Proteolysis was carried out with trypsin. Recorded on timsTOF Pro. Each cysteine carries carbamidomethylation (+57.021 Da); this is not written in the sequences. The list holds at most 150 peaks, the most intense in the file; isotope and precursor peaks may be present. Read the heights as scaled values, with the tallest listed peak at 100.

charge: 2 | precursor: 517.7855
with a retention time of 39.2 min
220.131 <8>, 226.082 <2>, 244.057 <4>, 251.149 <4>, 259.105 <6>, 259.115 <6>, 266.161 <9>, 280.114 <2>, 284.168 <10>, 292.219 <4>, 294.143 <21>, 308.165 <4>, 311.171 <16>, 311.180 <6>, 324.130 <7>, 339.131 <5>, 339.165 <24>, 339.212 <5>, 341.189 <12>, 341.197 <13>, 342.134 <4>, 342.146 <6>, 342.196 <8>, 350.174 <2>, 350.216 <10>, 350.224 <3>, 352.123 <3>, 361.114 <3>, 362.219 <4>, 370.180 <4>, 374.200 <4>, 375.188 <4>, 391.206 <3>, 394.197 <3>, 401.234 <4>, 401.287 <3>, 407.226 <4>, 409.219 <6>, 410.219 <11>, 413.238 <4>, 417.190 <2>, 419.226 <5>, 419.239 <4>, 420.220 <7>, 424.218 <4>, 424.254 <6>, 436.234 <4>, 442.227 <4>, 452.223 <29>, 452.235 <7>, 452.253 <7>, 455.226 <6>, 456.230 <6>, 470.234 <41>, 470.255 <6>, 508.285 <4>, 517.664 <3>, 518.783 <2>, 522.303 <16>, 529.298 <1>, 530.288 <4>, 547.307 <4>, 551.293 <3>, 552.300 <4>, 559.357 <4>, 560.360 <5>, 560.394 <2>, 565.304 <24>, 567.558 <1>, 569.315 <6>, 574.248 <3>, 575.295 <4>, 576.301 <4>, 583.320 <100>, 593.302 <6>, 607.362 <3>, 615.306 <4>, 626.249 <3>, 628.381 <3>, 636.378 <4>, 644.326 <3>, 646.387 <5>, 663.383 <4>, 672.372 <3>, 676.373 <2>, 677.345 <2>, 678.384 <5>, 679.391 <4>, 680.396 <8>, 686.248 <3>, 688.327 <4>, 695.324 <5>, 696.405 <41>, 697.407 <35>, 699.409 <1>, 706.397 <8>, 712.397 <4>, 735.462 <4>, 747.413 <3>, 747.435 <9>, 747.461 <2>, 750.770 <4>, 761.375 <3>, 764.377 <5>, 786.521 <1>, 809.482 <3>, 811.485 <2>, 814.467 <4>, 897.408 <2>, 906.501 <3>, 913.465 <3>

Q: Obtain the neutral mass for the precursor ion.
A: Result 1033.556 Da; calc: (m/z − 1.00728) × 2.

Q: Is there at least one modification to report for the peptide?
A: Yes, it has cyclisation to pyroglutamate on the N-terminus.

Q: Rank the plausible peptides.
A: (pyro)-QNILLEGHK
Confidence in the match: 99%
Other possibilities: none found

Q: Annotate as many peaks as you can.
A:
* 226.082 = b2
* 266.161 = y2-H2O
* 284.168 = y2
* 311.171 = a3
* 324.130 = int(EGH)
* 339.165 = b3
* 341.197 = y3
* 413.238 = int(LLEG)
* 424.254 = a4
* 452.223 = y4-H2O
* 452.253 = b4
* 470.234 = y4
* 565.304 = y5-H2O
* 583.320 = y5
* 676.373 = b6-H2O
* 677.345 = b6-NH3
* 678.384 = y6-H2O
* 679.391 = y6-H2O M+1
* 696.405 = y6
* 697.407 = y6 M+1
* 809.482 = y7
* 906.501 = y8-NH3

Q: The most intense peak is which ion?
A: Assignment for m/z 583.320: y5, i.e. the last 5 residues (LEGHK), charge 1+.